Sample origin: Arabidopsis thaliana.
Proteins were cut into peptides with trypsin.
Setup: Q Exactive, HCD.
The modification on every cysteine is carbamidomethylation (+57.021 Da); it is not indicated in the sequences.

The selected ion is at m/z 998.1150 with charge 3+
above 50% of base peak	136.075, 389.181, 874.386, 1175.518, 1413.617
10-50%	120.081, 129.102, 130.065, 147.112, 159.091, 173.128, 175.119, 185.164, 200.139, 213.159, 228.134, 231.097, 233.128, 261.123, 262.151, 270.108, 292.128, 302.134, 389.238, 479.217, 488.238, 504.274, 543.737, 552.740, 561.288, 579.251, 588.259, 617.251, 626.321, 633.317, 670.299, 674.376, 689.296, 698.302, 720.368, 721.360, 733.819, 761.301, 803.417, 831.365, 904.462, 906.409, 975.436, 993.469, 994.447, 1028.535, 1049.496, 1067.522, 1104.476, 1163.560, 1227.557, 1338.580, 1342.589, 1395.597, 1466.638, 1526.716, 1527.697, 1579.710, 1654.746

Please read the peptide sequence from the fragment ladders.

Neutral precursor mass: 2991.323 Da, from m/z 998.1150 at charge 3+.

Reading from the C-terminal end, the y series starts at water plus a proton (19.018):
y1 147.112: +128.094 = K
y3 389.238: +242.126 = a gap (could be E + L/I, or K + N, in either order)
y4 504.274: +115.036 = D
y5 561.288: +57.014 = G
y6 674.376: +113.088 = L/I
y7 803.417: +129.041 = E
y8 904.462: +101.045 = T
y9 1067.522: +163.060 = Y
y10 1227.557: +160.035 = C(+57.02)
y11 1342.589: +115.032 = D
y12 1413.617: +71.028 = A
y13 1526.716: +113.099 = L/I
Spacing between the final y ion and MH+: 1465.61 = an open gap

We read the b series from the N-terminus, starting from a proton (1.007):
b? 617.251: +616.244 = an open gap
b? 761.301: +144.050 = a gap (could be G + S, in either order)
b? 874.386: +113.085 = L/I
b? 975.436: +101.050 = T
b? 1104.476: +129.040 = E
b? 1175.518: +71.042 = A
b? 1338.580: +163.062 = Y
b? 1395.597: +57.017 = G
b? 1466.638: +71.041 = A
b? 1579.710: +113.072 = L/I

Sequence with mass gaps: (616.244 Da)(144.050 Da)LTEAYGALADCYTELGD(242.126 Da)K. Mass does not tell L from I, so L stands for either.

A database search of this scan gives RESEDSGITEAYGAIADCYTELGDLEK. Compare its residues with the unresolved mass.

616.244: RESED, 616.245 by calculation
144.050: SG, 144.053 by calculation
242.126: LE, 242.127 by calculation
Whole peptide: calculated 2991.329 Da, measured 2991.323.

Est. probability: 99%
Marked peaks: y1-H2O (129.102); immonium Y (136.075); y1 (147.112); internal TE (231.097); internal AYG (292.128); internal TEA (302.134); y3 (389.238); b9-H2O²⁺ (479.217); y4 (504.274); b10-H2O²⁺ (543.737); b10²⁺ (552.740); y5 (561.288); b11-H2O²⁺ (579.251); b11²⁺ (588.259); b5 (617.251); y6 (674.376); b13-H2O²⁺ (689.296); b13²⁺ (698.302); b14²⁺ (733.819); b7 (761.301); y7 (803.417); b8 (874.386); y8 (904.462); b9 (975.436); y9-H2O (1049.496); y9 (1067.522); b10 (1104.476); b11 (1175.518); y10 (1227.557); b12 (1338.580); y11 (1342.589); b13 (1395.597); y12 (1413.617); b14 (1466.638); y13 (1526.716); b15 (1579.710); y15 (1654.746)